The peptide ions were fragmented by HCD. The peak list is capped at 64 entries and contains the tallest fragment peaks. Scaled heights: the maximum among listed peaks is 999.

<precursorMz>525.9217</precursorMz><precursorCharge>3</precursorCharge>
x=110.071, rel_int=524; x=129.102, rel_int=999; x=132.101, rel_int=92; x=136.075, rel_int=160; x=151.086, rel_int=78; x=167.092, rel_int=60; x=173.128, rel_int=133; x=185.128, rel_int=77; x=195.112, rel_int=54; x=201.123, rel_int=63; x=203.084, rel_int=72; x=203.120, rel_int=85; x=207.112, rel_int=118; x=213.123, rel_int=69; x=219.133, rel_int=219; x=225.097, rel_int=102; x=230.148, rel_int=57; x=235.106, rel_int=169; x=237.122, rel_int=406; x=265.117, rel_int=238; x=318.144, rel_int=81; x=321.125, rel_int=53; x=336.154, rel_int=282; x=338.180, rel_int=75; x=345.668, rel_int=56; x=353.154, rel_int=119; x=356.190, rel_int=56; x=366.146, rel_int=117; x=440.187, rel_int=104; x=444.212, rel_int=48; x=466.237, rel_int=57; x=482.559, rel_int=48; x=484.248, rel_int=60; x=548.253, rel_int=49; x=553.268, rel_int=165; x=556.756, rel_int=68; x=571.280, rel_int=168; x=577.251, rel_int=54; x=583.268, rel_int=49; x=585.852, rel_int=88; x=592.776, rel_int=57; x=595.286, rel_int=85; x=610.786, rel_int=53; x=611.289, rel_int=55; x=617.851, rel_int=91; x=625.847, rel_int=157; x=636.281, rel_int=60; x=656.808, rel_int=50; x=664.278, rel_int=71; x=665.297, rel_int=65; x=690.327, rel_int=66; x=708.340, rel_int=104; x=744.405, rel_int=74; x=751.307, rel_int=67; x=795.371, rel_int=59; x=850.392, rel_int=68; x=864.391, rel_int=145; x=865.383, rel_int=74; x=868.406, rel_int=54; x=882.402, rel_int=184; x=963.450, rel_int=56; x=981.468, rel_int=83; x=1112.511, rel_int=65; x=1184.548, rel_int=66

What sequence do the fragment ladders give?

The precursor, m/z 525.9217 with charge state 3+, has neutral mass 1574.743 Da.

Reading the y ions from the C-terminus, with water plus a proton (19.018) as the start:
y1 132.101: +113.083 = L/I
y2 219.133: +87.032 = S
y3 356.190: +137.057 = H
y? 484.248: +128.058 = maybe Q, or A + G; order not shown
y? 571.280: +87.032 = S
y? 708.340: +137.060 = H
y? 795.371: +87.031 = S
y? 882.402: +87.031 = S
y? 981.468: +99.066 = V
y? 1112.511: +131.043 = M
Mass difference, last y ion to MH+: 463.24 = a gap, not read here

b series | from N-terminus | start H+ (1.007):
b2 230.148: +229.141 = maybe K + T; order not shown
b? 595.286: +365.138 = a gap, not read here

b 230.148 plus y 1112.511 differs from the neutral mass plus two protons by 234.10 = maybe A + Y, or F + S, or H + P; order not shown

That gives <gap 229.141><gap 234.10>MVSSHS<gap 128.058>HSL; these steps do not settle the rest. L = Leu or Ile.

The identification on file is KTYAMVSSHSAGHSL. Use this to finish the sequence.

229.141: KT, 229.143 by calculation
234.10: YA, 234.100 by calculation
128.058: AG, 128.059 by calculation
The whole peptide comes to 1574.751 Da, against 1574.743 measured.

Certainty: 0.99
Assignments: imm(H) (110.071); TY-CO internal (237.122); TYA internal (336.154); TY internal (265.117); y2 (219.133); y9 (882.402); YA internal (235.106); y6 (571.280); y6-H2O (553.268); imm(Y) (136.075); y9-H2O (864.391); HSAG internal (353.154); y4 2+ (207.112); YAM internal (366.146); y7 (708.340); SH internal (225.097); y1 (132.101); b5 (595.286); y10 (981.468); MVS internal (318.144); y3-H2O (338.180); AM internal (203.084); b2-NH3 (213.123); y11 2+ (556.756); y7-H2O (690.327); y11 (1112.511); y2-H2O (201.123); y5 (484.248); y8 (795.371); b2 (230.148); y5-H2O (466.237); y10-H2O (963.450); y7-H2O 2+ (345.668); y3 (356.190); b12 2+ isotope (611.289); b12 2+ (610.786); y12-H2O 2+ (583.268)